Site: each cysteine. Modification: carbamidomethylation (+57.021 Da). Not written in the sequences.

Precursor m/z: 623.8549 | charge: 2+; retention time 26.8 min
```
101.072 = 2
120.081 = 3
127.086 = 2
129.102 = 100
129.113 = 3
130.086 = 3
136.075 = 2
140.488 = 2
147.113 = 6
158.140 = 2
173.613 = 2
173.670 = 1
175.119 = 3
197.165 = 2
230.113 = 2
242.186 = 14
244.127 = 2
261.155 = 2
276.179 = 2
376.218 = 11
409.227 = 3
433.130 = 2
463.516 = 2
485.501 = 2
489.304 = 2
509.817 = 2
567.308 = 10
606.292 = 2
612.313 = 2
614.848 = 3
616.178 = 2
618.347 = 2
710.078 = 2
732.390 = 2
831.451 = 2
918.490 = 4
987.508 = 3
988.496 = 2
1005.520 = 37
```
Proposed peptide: LKSSVNELTQK
Probability correct: 0.99
Close rivals: n/a
Modified residues: none; Molecular formula: C53H95N15O19; Theoretical neutral mass: 1245.6929 Da; Precursor error: +1.9 ppm; Explained intensity: 82%; Bonds covered: 9 of 10; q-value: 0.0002; Species: Homo sapiens; Order taken from the database: T9-Q10
Annotated peaks:
Imm-Q: 101.072
y1-H2O: 129.102
y1-NH3: 130.086
y1: 147.113
internal TQ: 230.113
b2: 242.186
y3: 376.218
y4: 489.304
y10++: 567.308
p-H2O++: 614.848
y5: 618.347
y6: 732.390
y7: 831.451
y8: 918.490
y9-H2O: 987.508
y9-NH3: 988.496
y9: 1005.520

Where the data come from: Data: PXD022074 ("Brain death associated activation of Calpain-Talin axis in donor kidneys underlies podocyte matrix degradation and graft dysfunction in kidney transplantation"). The sample originates from Homo sapiens. The sample: run type: fraction series; material: kidney cortex biopsy, pooled; fraction: gel slice 05. Peptides were generated by digestion with trypsin. MS used: Q Exactive HF.